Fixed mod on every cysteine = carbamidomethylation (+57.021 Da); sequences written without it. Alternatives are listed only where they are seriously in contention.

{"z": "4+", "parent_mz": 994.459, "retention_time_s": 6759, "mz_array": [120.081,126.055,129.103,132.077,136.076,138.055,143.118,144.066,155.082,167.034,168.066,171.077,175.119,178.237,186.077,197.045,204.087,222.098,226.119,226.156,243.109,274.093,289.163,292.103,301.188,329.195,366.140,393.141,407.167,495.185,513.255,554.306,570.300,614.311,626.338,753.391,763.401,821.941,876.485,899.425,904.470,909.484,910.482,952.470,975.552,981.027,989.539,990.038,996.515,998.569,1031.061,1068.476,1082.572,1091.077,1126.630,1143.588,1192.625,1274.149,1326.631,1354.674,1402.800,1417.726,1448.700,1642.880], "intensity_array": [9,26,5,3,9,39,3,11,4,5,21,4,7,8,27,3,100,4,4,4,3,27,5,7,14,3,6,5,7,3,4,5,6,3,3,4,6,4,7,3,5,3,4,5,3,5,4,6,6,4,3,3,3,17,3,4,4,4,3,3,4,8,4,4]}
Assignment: NSFN[Glycan:HexNAc6Hex3NeuAc1]ISNLLVLHLSHNR at M+1
How sure: probable, 90%
Theoretical neutral mass: 3972.7846 Da; Share of listed intensity explained: 60%; Bond coverage: 8 of 16; Protein match: Prolargin (PRELP, P51888); Residues: 286-302; Taxon: Homo sapiens; Measured neutral mass: 3973.807 Da (M+1 peak); Residues whose order the peaks leave open: N1-I5, S6-L9, S14-H15
Peak annotations: {"imm F": 120.081, "HexNAc fragment": 138.055, "HexNAc fragment": 144.066, "HexNAc-2H2O": 168.066, "y1": 175.119, "HexNAc-H2O": 186.077, "HexNAc": 204.087, "NeuAc-H2O": 274.093, "y2": 289.163, "NeuAc": 292.103, "HexHexNAc": 366.140, "y4": 513.255, "y5": 626.338, "y6": 763.401, "y7": 876.485, "y8": 975.552, "Y0^2+": 989.539, "Y0^2+ isotope": 990.038, "Y1^2+": 1091.077, "Y2^2+": 1192.625, "Y4^2+": 1354.674, "y12": 1402.800}

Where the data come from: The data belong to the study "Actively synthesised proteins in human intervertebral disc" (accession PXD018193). Sampled organism(s): Homo sapiens. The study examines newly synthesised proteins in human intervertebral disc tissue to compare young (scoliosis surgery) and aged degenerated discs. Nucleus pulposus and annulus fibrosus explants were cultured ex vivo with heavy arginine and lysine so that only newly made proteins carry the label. Disc explants cultured 7 days in hypoxia with Arg6/Lys4 SILAC medium; pulverised, GuHCl extraction, ethanol precipitation, TCEP/iodoacetamide, Trypsin/LysC digestion; nanoLC C18 50 cm, Orbitrap Fusion Lumos positive DDA HCD. The sample: material: annulus fibrosus; clinical group: adolescent idiopathic scoliosis (young, non-degenerated); treatment: ex vivo explant culture with heavy arginine and lysine in hypoxia (1% oxygen); time: 7 days; medium: arginine- and lysine-free alpha-MEM with 10% dialysed FBS, Arg6 and Lys4. Protease used: trypsin. Instrument used: Orbitrap Fusion Lumos. Fragmentation used: HCD.